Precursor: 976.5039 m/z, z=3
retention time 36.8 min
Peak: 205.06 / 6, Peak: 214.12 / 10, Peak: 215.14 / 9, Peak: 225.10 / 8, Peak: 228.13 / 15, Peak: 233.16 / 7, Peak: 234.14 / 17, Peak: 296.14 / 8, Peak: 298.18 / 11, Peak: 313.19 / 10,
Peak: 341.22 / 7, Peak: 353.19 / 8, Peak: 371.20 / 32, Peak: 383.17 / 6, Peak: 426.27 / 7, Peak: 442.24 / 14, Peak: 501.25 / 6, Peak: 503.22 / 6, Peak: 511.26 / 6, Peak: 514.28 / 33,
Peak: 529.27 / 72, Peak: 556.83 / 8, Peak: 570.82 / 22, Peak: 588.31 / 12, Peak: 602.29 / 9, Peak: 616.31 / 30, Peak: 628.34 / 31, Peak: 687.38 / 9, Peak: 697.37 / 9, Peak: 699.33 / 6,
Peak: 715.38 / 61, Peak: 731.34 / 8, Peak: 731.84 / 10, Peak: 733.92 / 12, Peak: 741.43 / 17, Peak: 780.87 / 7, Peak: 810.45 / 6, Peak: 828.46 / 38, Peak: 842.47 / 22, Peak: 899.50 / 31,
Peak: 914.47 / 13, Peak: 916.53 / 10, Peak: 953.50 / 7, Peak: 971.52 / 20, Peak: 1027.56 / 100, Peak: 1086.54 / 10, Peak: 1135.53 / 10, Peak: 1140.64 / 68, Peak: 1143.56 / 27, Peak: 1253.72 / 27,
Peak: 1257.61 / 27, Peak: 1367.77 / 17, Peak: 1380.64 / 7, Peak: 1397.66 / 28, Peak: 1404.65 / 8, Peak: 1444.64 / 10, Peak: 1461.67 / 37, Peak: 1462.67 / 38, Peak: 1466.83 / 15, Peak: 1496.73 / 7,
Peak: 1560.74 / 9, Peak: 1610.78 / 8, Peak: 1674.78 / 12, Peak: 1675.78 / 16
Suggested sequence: ITTYHVIAQIINVGM(ox)NGDETLVSAHSK (0.99)
Bond coverage: 22 of 26
Organism: Methanothermobacter thermautotrophicus
Annotated peaks:
1027.56 → b(9)
529.27 → y(5)
1140.64 → b(10)
715.38 → b(6)
828.46 → b(7)
1462.67 → y(14) isotope
1461.67 → y(14)
514.28 → b(9) 2+
371.20 → y(3)
628.34 → y(6)
899.50 → b(8)
616.31 → b(5)
1397.66 → y(14)-CH4SO
1143.56 → y(11)
1253.72 → b(11)
1257.61 → y(12)
570.82 → b(10) 2+
842.47 → y(8)
971.52 → y(9)
1367.77 → b(12)
741.43 → y(7)
234.14 → y(2)
1675.78 → y(16) isotope
1466.83 → b(13)
228.13 → int IN
442.24 → y(4)
1674.78 → y(16)
733.92 → b(13) 2+
588.31 → a(5)
298.18 → b(3)-H2O
731.84 → y(14) 2+ isotope
313.19 → int IAQ
1086.54 → y(10)
1444.64 → y(14)-NH3
214.12 → int NV
687.38 → a(6)
215.14 → b(2)
697.37 → b(6)-H2O
1560.74 → y(15)
1610.78 → y(16)-CH4SO
225.10 → int HS
353.19 → y(3)-H2O
1404.65 → y(13)
731.34 → y(14) 2+
296.14 → int SAH
426.27 → int IAQI
341.22 → int IIN
953.50 → y(9)-H2O
780.87 → y(15) 2+
1496.73 → y(15)-CH4SO
810.45 → b(7)-H2O
699.33 → y(14)-CH4SO 2+
501.25 → int TYHV
205.06 → int GM(ox)
503.22 → int TTYH
511.26 → y(5)-H2O
383.17 → int SAHS

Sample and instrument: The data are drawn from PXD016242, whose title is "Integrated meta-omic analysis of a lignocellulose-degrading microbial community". Conditions of this sample: organism: SEM1b microbial consortium (Ruminiclostridium thermocellum, Coprothermobacter proteolyticus, Methanothermobacter thermautotrophicus and others); material: cells from culture; medium: spruce cellulose medium; time: 13 h. Enzyme: trypsin. Fragment spectra were generated by HCD and measured on Q Exactive.